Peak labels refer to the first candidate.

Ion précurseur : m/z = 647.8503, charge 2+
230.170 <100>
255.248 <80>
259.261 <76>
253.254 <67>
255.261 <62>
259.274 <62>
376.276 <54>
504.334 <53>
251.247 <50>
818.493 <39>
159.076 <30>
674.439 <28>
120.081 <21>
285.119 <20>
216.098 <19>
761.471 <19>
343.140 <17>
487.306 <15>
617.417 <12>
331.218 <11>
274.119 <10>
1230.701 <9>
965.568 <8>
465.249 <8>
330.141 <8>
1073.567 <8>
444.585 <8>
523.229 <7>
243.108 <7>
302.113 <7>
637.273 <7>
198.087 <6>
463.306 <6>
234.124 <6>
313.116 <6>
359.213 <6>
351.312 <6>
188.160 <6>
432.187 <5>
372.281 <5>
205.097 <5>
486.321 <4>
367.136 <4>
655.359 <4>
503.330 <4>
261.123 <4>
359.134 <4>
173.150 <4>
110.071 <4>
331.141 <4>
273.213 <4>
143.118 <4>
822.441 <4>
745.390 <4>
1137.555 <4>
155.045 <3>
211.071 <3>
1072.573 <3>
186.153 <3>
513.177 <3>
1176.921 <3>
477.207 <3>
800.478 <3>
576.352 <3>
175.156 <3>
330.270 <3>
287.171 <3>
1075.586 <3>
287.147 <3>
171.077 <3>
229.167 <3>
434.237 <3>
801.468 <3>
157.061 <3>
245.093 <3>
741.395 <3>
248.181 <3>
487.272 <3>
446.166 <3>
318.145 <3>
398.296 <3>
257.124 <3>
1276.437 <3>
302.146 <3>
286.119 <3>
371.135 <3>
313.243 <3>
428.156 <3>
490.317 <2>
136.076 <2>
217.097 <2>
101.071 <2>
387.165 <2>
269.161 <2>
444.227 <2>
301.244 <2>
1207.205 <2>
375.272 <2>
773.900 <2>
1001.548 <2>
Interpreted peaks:
ion	m/z
y1 +K[TMT6plex]	376.276
y2 +Q	504.334
y3 +I	617.417
y4 +G	674.439
y5 +S	761.471
y6 +G	818.493
y7 +F	965.568
b2 +SA	159.076
b3 +G	216.098
b4 +N	330.141
b5 +F	477.207
y2-H2O	486.321
y2-NH3	487.306
y6-H2O	800.478
y6-NH3	801.468
b3-H2O	198.087
b4-NH3	313.116
a4	302.146
internal-AGN	243.108
Q immonium	101.071
F immonium	120.081
whole tag	230.170
Sequence: SAGNFGSGIQK[TMT6plex] - 99%
Mods: a TMT 6/10/11-plex tag on K11; Calculated mass: 1293.6880 Da; Explained intensity: 38%; Bond coverage: 9 of 10; From protein: Tetraspanin (MGAL_10B020268, A0A8B6F9D7); Position in protein: 236-246; Order not shown by the fragments: S1-A2

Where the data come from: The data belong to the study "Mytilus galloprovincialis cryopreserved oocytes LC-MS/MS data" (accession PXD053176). The sample originates from Mytilus galloprovincialis. Proteolysis: trypsin. Instrument = LTQ Orbitrap Elite.